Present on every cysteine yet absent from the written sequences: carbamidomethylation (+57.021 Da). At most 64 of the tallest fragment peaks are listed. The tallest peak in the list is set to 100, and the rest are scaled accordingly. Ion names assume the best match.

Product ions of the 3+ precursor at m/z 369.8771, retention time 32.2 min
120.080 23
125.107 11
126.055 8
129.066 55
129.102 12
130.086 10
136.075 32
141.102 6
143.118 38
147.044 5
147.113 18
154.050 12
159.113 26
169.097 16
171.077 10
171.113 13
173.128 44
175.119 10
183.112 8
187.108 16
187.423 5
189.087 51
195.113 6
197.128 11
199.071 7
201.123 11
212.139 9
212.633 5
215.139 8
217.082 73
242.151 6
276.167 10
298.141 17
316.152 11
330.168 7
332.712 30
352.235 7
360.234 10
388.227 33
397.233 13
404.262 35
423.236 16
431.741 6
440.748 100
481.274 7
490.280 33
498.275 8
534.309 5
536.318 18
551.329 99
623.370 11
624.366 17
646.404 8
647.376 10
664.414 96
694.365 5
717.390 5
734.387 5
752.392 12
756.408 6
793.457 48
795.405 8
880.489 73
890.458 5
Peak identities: 147.113 y_1 +K, 404.262 y_3 +TR, 551.329 y_4 +F, 276.167 y_4 2+, 664.414 y_5 +L, 332.712 y_5 2+, 793.457 y_6 +E, 397.233 y_6 2+, 880.489 y_7 +S, 440.748 y_7 2+, 490.280 y_8 2+ +V, 129.066 b_2 +GA, 129.102 y_1-H2O, 130.086 y_1-NH3, 534.309 y_4-NH3, 646.404 y_5-H2O, 388.227 y_6-H2O 2+, 431.741 y_7-H2O 2+, 481.274 y_8-H2O 2+, 143.118 internal-AV-CO, 159.113 internal-VS-CO, 169.097 internal-VS-H2O, 171.113 internal-AV, 187.108 internal-VS, 189.087 internal-SE-CO, 199.071 internal-SE-H2O, 217.082 internal-SE, 298.141 internal-VSE-H2O, 316.152 internal-VSE, 330.168 internal-SEL, 120.080 imm(F)
Peptide: GAVSELFTRK - 0.99
Modified residues: none
Mass error: +1.0 ppm
Share of listed intensity explained: 74%
Protein: Hydroxymethylglutaryl-CoA lyase, mitochondrial (Hmgcl, P38060)
Species: Mus musculus
Precursor neutral mass: 1106.609 Da
Specificity: one end was not made by the enzyme
Residues the ladder does not order: G1-A2, T8-R9

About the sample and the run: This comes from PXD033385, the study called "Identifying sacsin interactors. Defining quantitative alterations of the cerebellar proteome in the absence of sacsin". The study covers Homo sapiens and Mus musculus. Conditions of this sample: strain: C57BL/6; material: cerebellum; genotype: Sacs knockout; extract: whole tissue lysate (8 M urea); method: Orbitrap Exploris 480. Peptides were produced with trypsin as the protease. Fragmented by HCD.